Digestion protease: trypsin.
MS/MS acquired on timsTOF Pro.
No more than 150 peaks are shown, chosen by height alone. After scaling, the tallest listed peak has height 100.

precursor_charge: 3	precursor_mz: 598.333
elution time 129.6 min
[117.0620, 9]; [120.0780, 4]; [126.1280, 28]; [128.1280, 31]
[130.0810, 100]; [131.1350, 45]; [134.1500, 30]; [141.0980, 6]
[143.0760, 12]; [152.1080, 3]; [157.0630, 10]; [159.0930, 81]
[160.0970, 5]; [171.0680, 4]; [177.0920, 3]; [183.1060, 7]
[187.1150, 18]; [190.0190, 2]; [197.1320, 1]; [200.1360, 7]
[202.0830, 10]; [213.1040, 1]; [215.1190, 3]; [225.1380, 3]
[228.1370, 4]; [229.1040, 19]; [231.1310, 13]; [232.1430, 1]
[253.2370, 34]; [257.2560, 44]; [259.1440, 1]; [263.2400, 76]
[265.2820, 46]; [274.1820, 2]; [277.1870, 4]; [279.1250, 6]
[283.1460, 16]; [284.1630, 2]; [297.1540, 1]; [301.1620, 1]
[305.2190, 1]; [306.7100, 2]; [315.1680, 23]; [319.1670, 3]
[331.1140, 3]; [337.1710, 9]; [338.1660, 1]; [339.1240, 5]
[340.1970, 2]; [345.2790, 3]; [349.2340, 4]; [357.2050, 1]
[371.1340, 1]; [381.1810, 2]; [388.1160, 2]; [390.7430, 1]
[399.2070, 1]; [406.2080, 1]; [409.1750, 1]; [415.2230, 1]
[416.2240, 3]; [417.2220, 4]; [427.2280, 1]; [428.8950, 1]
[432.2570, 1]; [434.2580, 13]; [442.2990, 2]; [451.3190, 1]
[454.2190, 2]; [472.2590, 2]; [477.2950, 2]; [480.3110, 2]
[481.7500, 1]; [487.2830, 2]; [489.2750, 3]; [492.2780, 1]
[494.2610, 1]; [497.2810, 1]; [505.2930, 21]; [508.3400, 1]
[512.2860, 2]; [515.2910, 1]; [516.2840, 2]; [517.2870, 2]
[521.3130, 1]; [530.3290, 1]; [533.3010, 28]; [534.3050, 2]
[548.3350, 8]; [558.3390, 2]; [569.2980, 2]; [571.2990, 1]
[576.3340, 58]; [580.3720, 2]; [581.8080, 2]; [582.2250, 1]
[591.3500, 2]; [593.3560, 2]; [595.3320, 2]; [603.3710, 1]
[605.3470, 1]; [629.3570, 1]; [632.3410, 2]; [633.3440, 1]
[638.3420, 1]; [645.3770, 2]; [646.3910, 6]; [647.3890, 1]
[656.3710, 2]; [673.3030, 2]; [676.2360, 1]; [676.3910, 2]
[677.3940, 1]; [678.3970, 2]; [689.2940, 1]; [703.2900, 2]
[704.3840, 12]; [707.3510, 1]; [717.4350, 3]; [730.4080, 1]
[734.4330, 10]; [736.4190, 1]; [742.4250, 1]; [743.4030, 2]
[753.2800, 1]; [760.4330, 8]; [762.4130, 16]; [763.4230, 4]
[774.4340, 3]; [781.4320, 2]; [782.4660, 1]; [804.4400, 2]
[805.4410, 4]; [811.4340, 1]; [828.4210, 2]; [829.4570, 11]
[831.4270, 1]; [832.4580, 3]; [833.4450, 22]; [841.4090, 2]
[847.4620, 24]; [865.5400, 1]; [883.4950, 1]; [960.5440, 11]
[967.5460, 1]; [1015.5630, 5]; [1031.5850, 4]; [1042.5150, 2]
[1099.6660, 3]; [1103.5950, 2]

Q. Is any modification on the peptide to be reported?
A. Modified: yes (a TMTpro tag on the N-terminus).

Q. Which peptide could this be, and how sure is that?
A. [+304.2071]-EAAWAISNLTISGR [99%]

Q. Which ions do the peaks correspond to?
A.
232.1430  y2+
319.1670  y3+
432.2570  y4+
533.3010  y5+
646.3910  y6+
760.4330  y7+
847.4620  y8+
960.5440  y9+
1031.5850  y10+
434.2580  b1+
505.2930  b2+
576.3340  b3+
762.4130  b4+
833.4450  b5+
301.1620  y3-H2O+
415.2230  y4-NH3+
515.2910  y5-H2O+
516.2840  y5-NH3+
629.3570  y6-NH3+
742.4250  y7-H2O+
743.4030  y7-NH3+
829.4570  y8-H2O+
472.2590  y9-NH3++
487.2830  b2-H2O+
1015.5630  b7-H2O+
477.2950  a2+
548.3350  a3+
297.1540  ISN-H2O internal
315.1680  ISN internal
159.0930  imm W
126.1280  reporter
128.1280  reporter
131.1350  reporter
134.1500  reporter
160.0970  imm W isotope
534.3050  y5+ isotope
647.3890  y6+ isotope
763.4230  b4+ isotope

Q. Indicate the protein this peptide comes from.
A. Karyopherin subunit alpha 4 (Kpna4, A0A8C2MDQ4), residues 482 to 495 (shared; other genes: 2).

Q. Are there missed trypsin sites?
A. There are none.

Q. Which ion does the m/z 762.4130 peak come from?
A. It is b4+ at m/z 762.4130: the first 4 residues (EAAW), charge 1+.

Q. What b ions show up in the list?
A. b1, b2, b3, b4 and b5.